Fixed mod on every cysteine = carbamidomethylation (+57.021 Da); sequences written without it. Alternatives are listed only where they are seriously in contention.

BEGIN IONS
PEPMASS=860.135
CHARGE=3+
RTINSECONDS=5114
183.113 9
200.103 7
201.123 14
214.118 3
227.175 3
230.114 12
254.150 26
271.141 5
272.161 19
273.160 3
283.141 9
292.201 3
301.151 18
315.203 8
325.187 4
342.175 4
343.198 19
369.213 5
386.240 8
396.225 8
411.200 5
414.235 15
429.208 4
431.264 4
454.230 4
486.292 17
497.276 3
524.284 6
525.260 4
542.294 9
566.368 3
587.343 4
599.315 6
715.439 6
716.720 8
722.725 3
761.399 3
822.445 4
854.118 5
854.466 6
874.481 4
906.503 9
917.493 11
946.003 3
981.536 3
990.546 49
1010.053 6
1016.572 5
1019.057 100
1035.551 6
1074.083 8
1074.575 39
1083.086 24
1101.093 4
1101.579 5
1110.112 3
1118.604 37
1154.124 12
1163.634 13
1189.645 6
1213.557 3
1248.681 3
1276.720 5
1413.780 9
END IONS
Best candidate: LSAAAQGPAGEIVHIFVSDKTPLEK
Probability correct: 99%
Modifications: none
Elemental formula: C116H188N30O36
From protein: Uncharacterized protein (WBGene00098367, A0A2A6C6W1)
Taxon: Pristionchus pacificus
Precursor neutral mass: 2577.383 Da
Interpreted peaks: y4 486.292; y5 587.343; y6 715.439; y8 917.493; y9 1016.572; y10 1163.634; y11 1276.720; y12 1413.780; y16++ 906.503; y18++ 990.546; y19++ 1019.057; y20++ 1083.086; y21++ 1118.604; y22++ 1154.124; y23++ 1189.645; b2 201.123; b3 272.161; b4 343.198; b5 414.235; b6 542.294; b7 599.315; y18-H2O++ 981.536; y19-H2O++ 1010.053; y20-H2O++ 1074.083; y20-NH3++ 1074.575; b2-H2O 183.113; b3-H2O 254.150; b4-H2O 325.187; b5-H2O 396.225; b6-H2O 524.284; b17-H2O++ 822.445; a4 315.203; a5 386.240; prec-NH3+++ 854.466; int AQ 200.103; int AAA 214.118; int SAA 230.114; int AAQ 271.141; int QGP 283.141; int SAAA 301.151

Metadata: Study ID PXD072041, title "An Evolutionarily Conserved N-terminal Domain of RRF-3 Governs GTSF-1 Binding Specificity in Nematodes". The study covers Caenorhabditis briggsae and Pristionchus pacificus. Gravid adult lysate immunoprecipitation; short SDS-PAGE run, in-gel trypsin digestion, StageTip desalting; nano-LC C18 94 min gradient on Q Exactive Plus, top 10 data-dependent acquisition, label-free quantification with MaxQuant. Conditions of this sample: material: whole animals (gravid adults); genotype: wild type; treatment: IgG control (rabbit IgG); time: adult; extract: immunoprecipitation. Peptides were produced with trypsin as the protease. Acquired on Q Exactive Plus with HCD.